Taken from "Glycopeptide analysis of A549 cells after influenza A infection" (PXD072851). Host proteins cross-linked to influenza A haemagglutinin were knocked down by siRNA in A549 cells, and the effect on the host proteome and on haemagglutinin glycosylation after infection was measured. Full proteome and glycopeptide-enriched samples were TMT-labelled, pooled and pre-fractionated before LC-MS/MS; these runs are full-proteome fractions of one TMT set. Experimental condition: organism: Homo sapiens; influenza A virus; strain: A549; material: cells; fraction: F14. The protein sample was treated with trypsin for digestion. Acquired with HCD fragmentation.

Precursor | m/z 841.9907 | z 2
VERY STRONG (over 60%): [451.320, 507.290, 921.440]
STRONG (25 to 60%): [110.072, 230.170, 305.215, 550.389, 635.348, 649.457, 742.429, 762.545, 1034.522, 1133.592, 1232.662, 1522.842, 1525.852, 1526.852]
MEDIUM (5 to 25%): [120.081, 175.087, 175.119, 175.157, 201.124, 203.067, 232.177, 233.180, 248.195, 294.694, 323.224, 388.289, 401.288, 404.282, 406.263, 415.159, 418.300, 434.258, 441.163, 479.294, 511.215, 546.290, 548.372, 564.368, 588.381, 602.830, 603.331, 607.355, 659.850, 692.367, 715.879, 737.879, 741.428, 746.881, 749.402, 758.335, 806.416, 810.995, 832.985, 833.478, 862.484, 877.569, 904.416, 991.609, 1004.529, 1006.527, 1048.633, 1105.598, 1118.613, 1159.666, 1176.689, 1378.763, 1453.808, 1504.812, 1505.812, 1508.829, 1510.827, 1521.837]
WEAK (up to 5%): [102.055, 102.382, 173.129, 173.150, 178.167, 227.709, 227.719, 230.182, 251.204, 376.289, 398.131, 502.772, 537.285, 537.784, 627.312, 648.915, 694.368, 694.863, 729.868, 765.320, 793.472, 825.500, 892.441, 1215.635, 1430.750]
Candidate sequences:
* [TMTpro]-W[Oxidation]QGNDIVVK[TMTpro] 90%
Elemental formula: C64[13C]14H125N15[15N]4O21; Theoretical neutral mass: 1681.9649 Da; Precursor error: +1.2 ppm; Intensity explained: 53%; Bond coverage: 8 of 8; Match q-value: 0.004; Order not shown by the fragments: none
Assignments: 451.320 y(1); 921.440 b(5); 507.290 b(1); 550.389 y(2); 1133.592 b(7); 305.215 intact tag; 1034.522 b(6); 649.457 y(3); 1232.662 b(8); 635.348 b(2); 762.545 y(4); 1048.633 y(7); 833.478 parent-NH3(2+); 479.294 a(1); 1006.527 a(6); 806.416 b(4); 692.367 b(3); 832.985 parent-H2O(2+); 1176.689 y(8); 607.355 a(2); 1105.598 a(7); 1159.666 y(8)-NH3; 877.569 y(5); 415.159 internal QGND; 904.416 b(5)-NH3; 991.609 y(6); 1215.635 b(8)-NH3